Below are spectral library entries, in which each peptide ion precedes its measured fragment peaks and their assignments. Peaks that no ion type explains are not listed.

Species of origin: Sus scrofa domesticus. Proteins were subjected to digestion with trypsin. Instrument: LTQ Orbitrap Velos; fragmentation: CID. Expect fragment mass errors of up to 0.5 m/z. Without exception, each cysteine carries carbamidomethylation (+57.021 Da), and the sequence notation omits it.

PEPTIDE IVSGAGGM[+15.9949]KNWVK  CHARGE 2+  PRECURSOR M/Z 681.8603
213.1	75	b2
246.3	53	y2
329.2	58	a4
400.2	56	a5
428.2	67	b5
432.3	63	y3
546.1	127	y4
575.8	999	y11++
625.4	172	y12++
878.4	105	y7
935.4	237	y8
1117.5	79	b11
1118.5	63	b11 13C
1150.6	381	y11
1151.5	143	y11 13C
1216.7	106	b12
Conf.: 0.99

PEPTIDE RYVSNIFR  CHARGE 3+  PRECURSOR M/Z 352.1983
120.1	53	immonium F
175.2	194	y1
253.7	88	b4++
275.3	183	y4++
302.0	358	b5-H2O++
318.8	87	y5++
320.1	274	b2
322.3	999	y2
367.3	120	b6++
418.4	155	y3-NH3
419.4	429	b3
420.6	96	b3 13C
435.2	331	y3
436.2	62	y3 13C
549.5	89	y4
620.5	451	b5
621.4	103	b5 13C
Conf.: 0.99

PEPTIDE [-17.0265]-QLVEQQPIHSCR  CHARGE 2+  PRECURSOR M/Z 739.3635
324.3	79	b3
335.3	36	y2
422.2	279	y3
423.2	71	y3 13C
453.4	68	b4
504.6	146	y8-H2O++
541.3	38	y4-H2O
559.3	451	y4
581.3	39	b5
627.7	107	y10++
672.5	27	y5
692.3	52	b6-NH3
709.4	132	b6
751.5	42	y6-H2O
752.4	65	y6-NH3
769.5	999	y6
880.6	68	y7-NH3
897.5	159	y7
1008.6	34	y8-NH3
1025.6	39	y8
1056.6	64	b9
1143.7	41	b10
Conf.: 0.99

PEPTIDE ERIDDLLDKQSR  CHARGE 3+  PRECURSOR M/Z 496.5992
175.1	342	y1
262.1	83	y2
390.3	377	y3
430.4	999	y7++
453.7	414	y11+++
514.3	145	b4
518.2	256	y4
519.3	103	y4 13C
545.4	84	y9++
602.1	103	y10++
629.3	737	b5
630.3	187	b5 13C
633.3	649	y5
634.4	209	y5 13C
742.4	315	b6
743.5	138	b6 13C
746.4	80	y6
Conf.: 0.99